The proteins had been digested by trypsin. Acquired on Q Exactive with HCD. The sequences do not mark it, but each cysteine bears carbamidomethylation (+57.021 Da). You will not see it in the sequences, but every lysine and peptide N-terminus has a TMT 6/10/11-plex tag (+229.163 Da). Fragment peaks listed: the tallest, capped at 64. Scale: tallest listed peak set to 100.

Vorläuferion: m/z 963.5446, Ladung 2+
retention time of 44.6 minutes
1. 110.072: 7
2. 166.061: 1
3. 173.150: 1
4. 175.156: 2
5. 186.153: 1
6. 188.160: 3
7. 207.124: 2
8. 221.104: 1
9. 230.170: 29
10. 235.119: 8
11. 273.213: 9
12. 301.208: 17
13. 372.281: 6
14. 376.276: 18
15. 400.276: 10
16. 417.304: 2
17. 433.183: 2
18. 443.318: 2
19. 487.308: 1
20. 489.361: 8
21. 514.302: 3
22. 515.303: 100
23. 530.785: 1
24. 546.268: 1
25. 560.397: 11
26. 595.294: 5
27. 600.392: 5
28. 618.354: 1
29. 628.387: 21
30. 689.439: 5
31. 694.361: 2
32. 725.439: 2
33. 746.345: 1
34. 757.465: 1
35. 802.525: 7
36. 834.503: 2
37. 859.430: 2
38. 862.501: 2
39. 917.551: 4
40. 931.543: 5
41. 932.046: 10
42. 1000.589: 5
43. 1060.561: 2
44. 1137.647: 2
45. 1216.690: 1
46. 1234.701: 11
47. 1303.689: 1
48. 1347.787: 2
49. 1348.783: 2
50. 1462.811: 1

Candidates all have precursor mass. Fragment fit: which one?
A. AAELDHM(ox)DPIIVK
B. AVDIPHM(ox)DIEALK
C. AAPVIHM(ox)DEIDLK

AVDIPHM(ox)DIEALK, candidate B. Matching b and y ions: 2 for A, 12 for B and 3 for C.

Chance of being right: 0.99
Ions assigned: 110.072 -> imm H | 207.124 -> int. PH-CO | 230.170 -> cleaved tag | 235.119 -> int. PH | 273.213 -> a1 | 301.208 -> b1 | 372.281 -> a2 | 376.276 -> y1 | 400.276 -> b2 | 487.308 -> a3 | 489.361 -> y2 | 515.303 -> b3 | 560.397 -> y3 | 600.392 -> a4 | 628.387 -> b4 | 689.439 -> y4 | 725.439 -> b5 | 802.525 -> y5 | 834.503 -> a6 | 862.501 -> b6 | 917.551 -> y6 | 931.543 -> p-CH4SO 2+ | 932.046 -> p-CH4SO 2+ isotope | 1000.589 -> y7-CH4SO | 1060.561 -> b8-CH4SO | 1137.647 -> y8-CH4SO | 1234.701 -> y9-CH4SO | 1347.787 -> y10-CH4SO | 1348.783 -> y10-CH4SO isotope | 1462.811 -> y11-CH4SO